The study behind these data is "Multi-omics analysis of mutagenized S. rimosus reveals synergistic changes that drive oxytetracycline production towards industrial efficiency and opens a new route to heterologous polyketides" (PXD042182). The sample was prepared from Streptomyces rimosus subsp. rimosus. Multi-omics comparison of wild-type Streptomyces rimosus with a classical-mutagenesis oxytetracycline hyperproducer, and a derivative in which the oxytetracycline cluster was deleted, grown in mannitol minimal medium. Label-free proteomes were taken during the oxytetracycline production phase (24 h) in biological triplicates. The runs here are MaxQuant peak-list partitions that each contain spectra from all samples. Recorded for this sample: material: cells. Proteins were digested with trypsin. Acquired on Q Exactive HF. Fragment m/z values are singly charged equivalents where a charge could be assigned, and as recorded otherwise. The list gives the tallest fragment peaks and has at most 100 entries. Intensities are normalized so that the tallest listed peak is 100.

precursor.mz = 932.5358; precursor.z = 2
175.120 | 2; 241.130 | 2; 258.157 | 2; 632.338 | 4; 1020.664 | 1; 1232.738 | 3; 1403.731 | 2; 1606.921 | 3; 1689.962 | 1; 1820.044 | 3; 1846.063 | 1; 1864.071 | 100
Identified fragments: prec at 1864.071; y(6) at 632.338; y(16) at 1606.921; b(12) at 1232.738; y(1) at 175.120; b(2)-NH3 at 241.130; b(2) at 258.157; b(17) at 1689.962; b(10) at 1020.664
Potential peptides: {"TRPLAVVVLAPDASAVER": "toss-up"}